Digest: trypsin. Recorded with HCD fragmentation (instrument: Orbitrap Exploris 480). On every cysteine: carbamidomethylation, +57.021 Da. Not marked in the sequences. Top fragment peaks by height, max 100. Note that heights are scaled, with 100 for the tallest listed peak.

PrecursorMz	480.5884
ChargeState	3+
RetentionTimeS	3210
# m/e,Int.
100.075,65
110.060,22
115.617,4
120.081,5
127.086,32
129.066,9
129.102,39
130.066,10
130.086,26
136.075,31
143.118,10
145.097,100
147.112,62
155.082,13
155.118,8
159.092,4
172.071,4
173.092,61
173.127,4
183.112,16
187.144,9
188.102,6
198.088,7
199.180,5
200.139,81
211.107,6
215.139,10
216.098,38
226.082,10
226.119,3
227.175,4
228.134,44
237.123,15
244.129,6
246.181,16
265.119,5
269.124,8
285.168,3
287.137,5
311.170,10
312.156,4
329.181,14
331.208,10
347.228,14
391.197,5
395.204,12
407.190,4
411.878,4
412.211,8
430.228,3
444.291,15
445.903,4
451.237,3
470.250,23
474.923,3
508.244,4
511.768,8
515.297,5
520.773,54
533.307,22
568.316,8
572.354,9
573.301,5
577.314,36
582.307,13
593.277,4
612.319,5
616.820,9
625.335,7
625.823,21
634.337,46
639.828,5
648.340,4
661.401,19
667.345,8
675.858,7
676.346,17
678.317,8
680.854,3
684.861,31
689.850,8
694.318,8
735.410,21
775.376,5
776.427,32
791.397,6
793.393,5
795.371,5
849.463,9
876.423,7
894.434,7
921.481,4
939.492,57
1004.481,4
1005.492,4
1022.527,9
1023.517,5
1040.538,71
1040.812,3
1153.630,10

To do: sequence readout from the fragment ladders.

The precursor ion (m/z 480.5884, charge 3+) has a neutral mass of 1438.743 Da.

The y series goes from the C-terminus, and its starting value is water plus a proton (19.018):
y1 147.112: +128.094 = K
y2 246.181: +99.069 = V
y3 347.228: +101.047 = T
y4 533.307: +186.079 = W
y5 661.401: +128.094 = K
y6 776.427: +115.026 = D
y7 939.492: +163.065 = Y
y8 1040.538: +101.046 = T
y9 1153.630: +113.092 = L/I
The gap from the last y ion to the whole peptide (MH+) is 286.12, which corresponds to a gap that this step does not resolve

b ions, from the N-terminus, starting at a proton (1.007):
b2 173.092: +172.085 = a gap that could be A + T
b3 287.137: +114.045 = N

Putting the steps together: [gap 172.085]NLTYDKWTVK. This is not a full sequence. I and L are not distinguished.

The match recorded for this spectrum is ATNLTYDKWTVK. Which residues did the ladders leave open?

AT accounts for the 172.085 gap (calc. 172.085).
The peptide's calculated mass is 1438.746 Da.

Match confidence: almost certain
Labelled peaks: 145.097: a2, 200.139: internal NL-CO, 1040.538: y8, 147.112: y1, 173.092: b2, 939.492: y7, 520.773: y8^2, 634.337: y10^2, 228.134: internal NL, 129.102: y1-H2O, 216.098: internal TN, 577.314: y9^2, 776.427: y6, 684.861: y11^2, 136.075: imm Y, 130.086: y1-NH3, 470.250: y7^2, 533.307: y4, 625.823: y10-NH3^2, 661.401: y5, 676.346: y11-NH3^2, 246.181: y2, 237.123: internal TY-CO, 329.181: internal TNL, 347.228: y3, 155.082: b2-H2O, 215.139: internal LT, 311.170: internal TNL-H2O, 331.208: y5^2, 1153.630: y9, 187.144: internal LT-CO, 1022.527: y8-H2O, 511.768: y8-H2O^2, 568.316: y9-H2O^2, 269.124: b3-H2O, 198.088: internal TN-H2O, 675.858: y11-H2O^2, 625.335: y10-H2O^2, 188.102: internal TN-CO, 244.129: internal DK, 515.297: y4-H2O, 287.137: b3, 265.119: internal TY, 1023.517: y8-NH3, 921.481: y7-H2O, 159.092: imm W, 407.190: internal YDK, 430.228: internal TNLT